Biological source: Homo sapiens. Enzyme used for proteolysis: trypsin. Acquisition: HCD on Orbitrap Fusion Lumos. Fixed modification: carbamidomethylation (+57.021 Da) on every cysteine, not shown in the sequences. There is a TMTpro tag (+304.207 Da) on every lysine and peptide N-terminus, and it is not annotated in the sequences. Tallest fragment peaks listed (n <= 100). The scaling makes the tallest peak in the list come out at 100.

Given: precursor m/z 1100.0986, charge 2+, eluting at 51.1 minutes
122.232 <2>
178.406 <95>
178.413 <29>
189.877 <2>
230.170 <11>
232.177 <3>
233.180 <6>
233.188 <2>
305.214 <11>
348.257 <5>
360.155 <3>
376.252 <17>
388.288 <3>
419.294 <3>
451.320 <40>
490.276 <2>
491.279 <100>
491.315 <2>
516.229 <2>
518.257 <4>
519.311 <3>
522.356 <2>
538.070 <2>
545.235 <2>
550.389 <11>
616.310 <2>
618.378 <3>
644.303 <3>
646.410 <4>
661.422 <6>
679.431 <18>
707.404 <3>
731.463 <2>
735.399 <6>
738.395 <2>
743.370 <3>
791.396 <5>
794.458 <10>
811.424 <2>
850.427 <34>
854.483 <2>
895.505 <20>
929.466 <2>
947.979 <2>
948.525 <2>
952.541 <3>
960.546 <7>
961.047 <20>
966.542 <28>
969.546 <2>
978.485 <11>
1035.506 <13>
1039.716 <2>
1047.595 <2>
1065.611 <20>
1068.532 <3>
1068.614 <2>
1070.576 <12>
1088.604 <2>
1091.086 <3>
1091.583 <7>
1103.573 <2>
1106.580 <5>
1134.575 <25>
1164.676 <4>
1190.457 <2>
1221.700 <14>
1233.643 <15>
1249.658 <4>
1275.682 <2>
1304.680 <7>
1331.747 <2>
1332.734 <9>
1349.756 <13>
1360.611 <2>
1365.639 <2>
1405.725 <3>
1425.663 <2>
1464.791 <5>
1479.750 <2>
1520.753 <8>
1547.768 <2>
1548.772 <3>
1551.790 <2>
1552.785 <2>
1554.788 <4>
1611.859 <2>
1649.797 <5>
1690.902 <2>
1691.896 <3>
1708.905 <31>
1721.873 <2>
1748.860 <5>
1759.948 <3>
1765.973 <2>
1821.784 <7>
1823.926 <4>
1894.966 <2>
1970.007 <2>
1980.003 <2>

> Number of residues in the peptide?
15 residues.

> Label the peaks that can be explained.
451.32 y1 +K | 550.39 y2 +V | 679.43 y3 +E | 794.46 y4 +D | 895.51 y5 +T | 966.54 y6 +A | 1065.61 y7 +V | 1164.68 y8 +V | 1221.70 y9 +G | 1349.76 y10 +Q | 1464.79 y11 +D | 1611.86 y12 +F | 1708.91 y13 +P | 1823.93 y14 +D | 376.25 b1 +A | 491.28 b2 +D | 735.40 b4 +PF | 850.43 b5 +D | 978.49 b6 +Q | 1035.51 b7 +G | 1134.58 b8 +V | 1233.64 b9 +V | 1304.68 b10 +A | 1405.73 b11 +T | 1520.75 b12 +D | 1649.80 b13 +E | 1748.86 b14 +V | 661.42 y3-H2O | 948.53 y6-H2O | 1047.60 y7-H2O | 1331.75 y10-H2O | 1332.73 y10-NH3 | 1690.90 y13-H2O | 348.26 a1 | 707.40 a4 | 1106.58 a8 | 1091.09 parent-H2O++ | 1091.58 parent-NH3++ | 360.16 internal DPF | 545.24 internal PFDQG | 644.30 internal PFDQGV | 305.21 whole tag | 1691.90 y13-H2O iso1

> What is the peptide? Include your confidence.
ADPFDQGVVATDEVK (99%)

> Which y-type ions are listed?
y1, y2, y3, y4, y5, y6, y7, y8, y9, y10, y11, y12, y13 and y14.